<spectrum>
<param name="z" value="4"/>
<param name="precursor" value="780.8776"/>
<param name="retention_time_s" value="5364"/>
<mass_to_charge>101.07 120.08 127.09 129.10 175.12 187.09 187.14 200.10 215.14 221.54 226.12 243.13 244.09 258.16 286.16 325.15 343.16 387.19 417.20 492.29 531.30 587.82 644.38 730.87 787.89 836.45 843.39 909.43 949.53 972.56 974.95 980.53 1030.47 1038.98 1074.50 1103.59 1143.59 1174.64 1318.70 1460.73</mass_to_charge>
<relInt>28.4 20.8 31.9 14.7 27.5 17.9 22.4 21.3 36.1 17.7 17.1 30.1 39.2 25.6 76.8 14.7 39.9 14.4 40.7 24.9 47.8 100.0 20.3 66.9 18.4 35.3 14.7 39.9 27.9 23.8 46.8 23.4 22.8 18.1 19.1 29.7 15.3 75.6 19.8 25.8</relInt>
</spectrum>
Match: VWMVLSGAQAQMDQNPGYYHQLLQGER at M+1
Estimated probability: 90%
Competing matches: none
Modified residues: none
Intensity explained: 40%
Bonds covered: 11 of 26
Source protein: Growth hormone-regulated TBC protein 1 (GRTP1, Q5TC63)
Location: 77-103
Species: Homo sapiens
Measured neutral mass: 3119.481 Da (M+1 peak)
Order not shown by the fragments: V1-W2, V4-Q9, D13-Q14, P16-Y18, H20-E26
Fragment ions: {"Q immonium": 101.07, "y1+": 175.12, "a2+": 258.16, "b2+": 286.16, "b3+": 417.20, "y12++": 730.87, "y13++": 787.89, "y15++": 909.43, "y16++": 974.95, "y8+": 980.53, "y17-NH3++": 1030.47, "y17++": 1038.98, "y18++": 1074.50, "y9+": 1143.59, "y12+": 1460.73}
Likely also present: LEGSPQLNMVGLFR, charge 2, m/z 780.91; its peaks: b2+ 243.13, b4+ 387.19, y4+ 492.29, y7+ 836.45, y8+ 949.53, y10+ 1174.64, y12+ 1318.70

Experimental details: The sample is from Homo sapiens. Recorded for this sample: material: bladder tissue; method: LC-MS/MS, Q Exactive HF. The digest was prepared with trypsin. Fragmentation | HCD.